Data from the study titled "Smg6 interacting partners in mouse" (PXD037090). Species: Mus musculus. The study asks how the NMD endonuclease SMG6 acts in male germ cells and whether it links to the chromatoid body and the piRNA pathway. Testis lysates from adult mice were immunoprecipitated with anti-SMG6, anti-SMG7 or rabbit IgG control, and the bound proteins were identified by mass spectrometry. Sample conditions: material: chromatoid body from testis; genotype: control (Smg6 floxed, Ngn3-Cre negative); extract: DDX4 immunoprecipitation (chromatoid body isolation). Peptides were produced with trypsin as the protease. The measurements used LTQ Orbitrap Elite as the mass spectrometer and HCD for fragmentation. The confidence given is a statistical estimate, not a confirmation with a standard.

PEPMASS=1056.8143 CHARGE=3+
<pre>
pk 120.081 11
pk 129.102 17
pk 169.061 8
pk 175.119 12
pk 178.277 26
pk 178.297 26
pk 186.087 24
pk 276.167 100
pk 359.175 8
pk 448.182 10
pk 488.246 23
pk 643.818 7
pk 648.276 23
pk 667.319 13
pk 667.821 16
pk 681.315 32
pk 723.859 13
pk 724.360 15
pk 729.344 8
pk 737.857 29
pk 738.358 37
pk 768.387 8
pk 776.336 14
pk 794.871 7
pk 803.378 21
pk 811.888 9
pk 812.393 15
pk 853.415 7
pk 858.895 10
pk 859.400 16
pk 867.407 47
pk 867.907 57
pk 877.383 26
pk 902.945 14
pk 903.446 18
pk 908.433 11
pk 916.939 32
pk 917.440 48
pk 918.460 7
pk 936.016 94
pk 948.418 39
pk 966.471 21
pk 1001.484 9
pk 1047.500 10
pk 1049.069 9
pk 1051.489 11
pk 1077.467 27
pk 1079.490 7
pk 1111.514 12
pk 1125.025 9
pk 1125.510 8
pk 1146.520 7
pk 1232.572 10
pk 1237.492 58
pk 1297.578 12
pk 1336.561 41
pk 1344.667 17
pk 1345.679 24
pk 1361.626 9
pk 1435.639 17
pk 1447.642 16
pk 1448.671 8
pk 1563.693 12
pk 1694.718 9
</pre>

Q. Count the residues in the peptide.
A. Peptide length = 26 residues.

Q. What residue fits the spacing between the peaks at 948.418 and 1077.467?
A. With a residue mass of 129.043, glutamate (E) matches the gap of 129.049.

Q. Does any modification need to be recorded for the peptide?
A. Yes, this peptide has carbamidomethylation on C17 and carbamidomethylation on C22.

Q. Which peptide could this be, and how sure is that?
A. ANFDKESERHFIMQVVC[+57.0215]EATQC[+57.0215]PDTR
Confidence in the match: 99%

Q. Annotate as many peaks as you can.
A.
| m/z | ion |
|---|---|
| 175.12 | y(1) |
| 276.17 | y(2) |
| 488.25 | y(4) |
| 648.28 | y(5) |
| 776.34 | y(6) |
| 877.38 | y(7) |
| 948.42 | y(8) |
| 1077.47 | y(9) |
| 1237.49 | y(10) |
| 1336.56 | y(11) |
| 1435.64 | y(12) |
| 1563.69 | y(13) |
| 1694.72 | y(14) |
| 1232.57 | y(20)++ |
| 186.09 | b(2) |
| 448.18 | b(4) |
| 1361.63 | b(11) |
| 681.32 | b(11)++ |
| 737.86 | b(12)++ |
| 803.38 | b(13)++ |
| 867.41 | b(14)++ |
| 916.94 | b(15)++ |
| 966.47 | b(16)++ |
| 1146.52 | b(19)++ |
| 169.06 | b(2)-NH3 |
| 729.34 | b(12)-NH3++ |
| 794.87 | b(13)-NH3++ |
| 858.90 | b(14)-NH3++ |
| 908.43 | b(15)-NH3++ |
| 359.18 | internal MQV |
| 120.08 | imm(F) |
| 738.36 | b(12)++ iso1 |
| 859.40 | b(14)-NH3++ iso1 |
| 867.91 | b(14)++ iso1 |
| 917.44 | b(15)++ iso1 |

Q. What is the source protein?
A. Importin subunit beta-1 (Kpnb1, P70168), residues 207 to 232.